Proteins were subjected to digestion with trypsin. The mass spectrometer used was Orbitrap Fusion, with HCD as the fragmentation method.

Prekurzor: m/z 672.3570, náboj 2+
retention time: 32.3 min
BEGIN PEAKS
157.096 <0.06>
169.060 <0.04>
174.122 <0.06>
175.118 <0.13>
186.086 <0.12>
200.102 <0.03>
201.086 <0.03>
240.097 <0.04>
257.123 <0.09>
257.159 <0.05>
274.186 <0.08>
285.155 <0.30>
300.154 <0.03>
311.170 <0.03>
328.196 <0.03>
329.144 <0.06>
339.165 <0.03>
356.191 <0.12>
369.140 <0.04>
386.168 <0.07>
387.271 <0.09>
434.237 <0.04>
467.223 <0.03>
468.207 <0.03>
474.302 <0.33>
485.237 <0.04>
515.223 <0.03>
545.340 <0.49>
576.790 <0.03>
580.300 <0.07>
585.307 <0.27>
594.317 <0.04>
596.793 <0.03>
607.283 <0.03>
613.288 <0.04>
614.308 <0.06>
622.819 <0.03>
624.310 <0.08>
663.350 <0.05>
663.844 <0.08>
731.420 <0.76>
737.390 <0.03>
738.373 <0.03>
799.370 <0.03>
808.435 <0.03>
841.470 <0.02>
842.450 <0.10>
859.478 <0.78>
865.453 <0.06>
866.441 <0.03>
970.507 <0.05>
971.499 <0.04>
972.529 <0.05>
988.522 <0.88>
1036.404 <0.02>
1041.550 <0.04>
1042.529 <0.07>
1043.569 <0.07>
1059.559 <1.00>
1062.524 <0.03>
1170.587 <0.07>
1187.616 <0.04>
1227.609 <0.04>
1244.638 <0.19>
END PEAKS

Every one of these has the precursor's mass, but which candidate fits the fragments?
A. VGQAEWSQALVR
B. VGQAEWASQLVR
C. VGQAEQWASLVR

(C)

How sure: confident
Explained peaks:
175.118	y1
274.186	y2
387.271	y3
474.302	y4
545.340	y5
731.420	y6
859.478	y7
988.522	y8
1059.559	y9
1187.616	y10
594.317	y10++
1244.638	y11
622.819	y11++
157.096	b2
285.155	b3
356.191	b4
485.237	b5
613.288	b6
799.370	b7
841.470	y7-H2O
842.450	y7-NH3
970.507	y8-H2O
971.499	y8-NH3
1041.550	y9-H2O
1042.529	y9-NH3
1170.587	y10-NH3
585.307	y10-H2O++
1227.609	y11-NH3
614.308	y11-NH3++
339.165	b4-NH3
467.223	b5-H2O
468.207	b5-NH3
257.159	a3
328.196	a4
663.350	parent-H2O++
663.844	parent-NH3++
186.086	int GQ
200.102	int QA
201.086	int AE
257.123	int GQA
329.144	int QAE
386.168	int GQAE
515.223	int AEQW